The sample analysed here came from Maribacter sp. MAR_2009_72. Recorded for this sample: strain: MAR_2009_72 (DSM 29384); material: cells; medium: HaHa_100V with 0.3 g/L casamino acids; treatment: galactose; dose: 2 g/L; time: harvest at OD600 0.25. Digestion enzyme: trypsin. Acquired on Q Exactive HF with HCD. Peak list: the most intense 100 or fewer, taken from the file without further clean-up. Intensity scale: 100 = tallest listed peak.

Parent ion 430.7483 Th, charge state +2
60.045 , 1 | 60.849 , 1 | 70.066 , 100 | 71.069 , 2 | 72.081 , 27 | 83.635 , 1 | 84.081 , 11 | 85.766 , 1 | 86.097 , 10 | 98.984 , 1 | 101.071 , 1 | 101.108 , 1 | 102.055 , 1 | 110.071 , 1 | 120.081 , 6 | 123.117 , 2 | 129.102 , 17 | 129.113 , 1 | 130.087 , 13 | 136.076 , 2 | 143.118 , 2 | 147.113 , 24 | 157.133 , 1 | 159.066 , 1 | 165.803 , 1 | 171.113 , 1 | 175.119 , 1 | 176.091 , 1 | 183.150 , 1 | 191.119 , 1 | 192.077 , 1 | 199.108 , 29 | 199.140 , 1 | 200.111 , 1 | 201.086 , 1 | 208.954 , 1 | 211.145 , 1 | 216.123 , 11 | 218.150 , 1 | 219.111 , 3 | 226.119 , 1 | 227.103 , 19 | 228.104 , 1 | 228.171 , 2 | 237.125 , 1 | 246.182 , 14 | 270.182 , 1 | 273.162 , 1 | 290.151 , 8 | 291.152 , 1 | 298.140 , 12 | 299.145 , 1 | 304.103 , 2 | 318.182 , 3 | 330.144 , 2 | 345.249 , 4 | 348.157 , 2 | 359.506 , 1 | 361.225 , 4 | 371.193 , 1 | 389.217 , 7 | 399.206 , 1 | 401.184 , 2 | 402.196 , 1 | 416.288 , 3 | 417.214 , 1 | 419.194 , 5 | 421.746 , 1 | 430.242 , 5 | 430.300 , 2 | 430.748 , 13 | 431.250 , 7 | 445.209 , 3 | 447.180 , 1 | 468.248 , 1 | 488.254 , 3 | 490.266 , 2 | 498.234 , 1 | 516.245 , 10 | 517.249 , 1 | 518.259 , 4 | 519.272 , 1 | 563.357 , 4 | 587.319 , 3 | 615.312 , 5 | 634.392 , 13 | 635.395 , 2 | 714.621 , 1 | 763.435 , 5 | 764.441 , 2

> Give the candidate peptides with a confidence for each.
PEAFAVVK
Confidence in the match: confident

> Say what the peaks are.
70.066 immonium P, 199.108 a2, 72.081 immonium V, 147.113 y1, 227.103 b2, 129.102 y1-H2O, 246.182 y2, 634.392 y6, 430.748 parent 2+, 130.087 y1-NH3, 298.140 b3, 84.081 immonium K-NH3, 516.245 b5, 290.151 internal AFA, 389.217 internal AFAV, 431.250 parent 2+ 13C, 120.081 immonium F, 763.435 y7, 615.312 b6, 419.194 internal EAFA, 563.357 y5, 345.249 y3, 219.111 internal AF, 416.288 y4, 488.254 a5, 318.182 internal FAV, 445.209 b4, 587.319 a6, 635.395 y6 13C, 348.157 internal EAF, 764.441 y7 13C, 330.144 internal EAF-H2O, 228.171 y2-H2O, 71.069 immonium P 13C, 143.118 internal AV-CO, 171.113 internal AV, 498.234 b5-H2O, 102.055 immonium E, 517.249 b5 13C, 201.086 internal EA, 200.111 a2 13C, 299.145 b3 13C, 228.104 b2 13C, 291.152 internal AFA 13C, 421.746 parent-H2O 2+, 417.214 a4, 191.119 internal AF-CO, 101.108 immonium K, 270.182 internal AVV

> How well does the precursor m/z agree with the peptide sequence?
+2.0 ppm, based on a calculated m/z of 430.7475.

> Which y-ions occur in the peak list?
y1, y2, y3, y4, y5, y6 and y7.

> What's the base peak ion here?
m/z 70.066 is immonium P: the immonium ion of proline.

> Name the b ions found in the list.
b2, b3, b4, b5 and b6.